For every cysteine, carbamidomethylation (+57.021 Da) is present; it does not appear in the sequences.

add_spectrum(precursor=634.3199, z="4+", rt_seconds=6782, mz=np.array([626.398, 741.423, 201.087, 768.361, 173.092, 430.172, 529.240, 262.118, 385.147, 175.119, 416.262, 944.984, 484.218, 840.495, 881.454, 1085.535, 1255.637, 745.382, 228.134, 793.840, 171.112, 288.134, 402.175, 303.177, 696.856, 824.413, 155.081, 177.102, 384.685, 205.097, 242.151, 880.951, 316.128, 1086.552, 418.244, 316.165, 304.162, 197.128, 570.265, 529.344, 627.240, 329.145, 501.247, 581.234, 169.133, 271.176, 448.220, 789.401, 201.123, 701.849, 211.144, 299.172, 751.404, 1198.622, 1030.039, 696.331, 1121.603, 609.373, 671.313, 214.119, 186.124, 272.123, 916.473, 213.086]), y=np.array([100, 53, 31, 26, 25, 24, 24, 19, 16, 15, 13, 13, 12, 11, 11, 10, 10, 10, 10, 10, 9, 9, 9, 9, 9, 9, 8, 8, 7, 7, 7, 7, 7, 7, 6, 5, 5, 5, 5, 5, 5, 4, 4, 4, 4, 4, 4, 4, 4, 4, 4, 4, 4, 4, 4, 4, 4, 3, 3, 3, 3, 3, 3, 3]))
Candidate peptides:
* AEAGFGLGALASPHGLGFLPTHEER (about even, 55%)
* AEAGFGLGALASPHGLGFIPTHEER (less likely, 30%)
Leucine and isoleucine cannot be told apart here.
Observed mass: 2533.250 Da
Assigned peaks under the best match: [(201.087, "b2"), (768.361, "y6"), (173.092, "a2"), (262.118, "internal-GFG"), (175.119, "y1"), (944.984, "y18²⁺"), (881.454, "y7"), (1085.535, "y9"), (1255.637, "y11"), (745.382, "y13²⁺"), (228.134, "internal-GLG"), (696.856, "y12²⁺"), (824.413, "y15²⁺"), (384.685, "y6²⁺"), (242.151, "internal-LGA"), (880.951, "y16²⁺"), (304.162, "y2"), (570.265, "y4"), (329.145, "b4"), (299.172, "internal-GLGA"), (1198.622, "y10"), (1030.039, "y20²⁺"), (671.313, "y5"), (272.123, "b3"), (916.473, "y17²⁺")]

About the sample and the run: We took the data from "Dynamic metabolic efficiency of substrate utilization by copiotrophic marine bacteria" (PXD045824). The study's record names Alteromonas macleodii and Ruegeria pomeroyi DSS-3. Conditions of this sample: strain: DSS-3; material: cells; medium: acetate. Digest: trypsin. Data were collected on Orbitrap Fusion.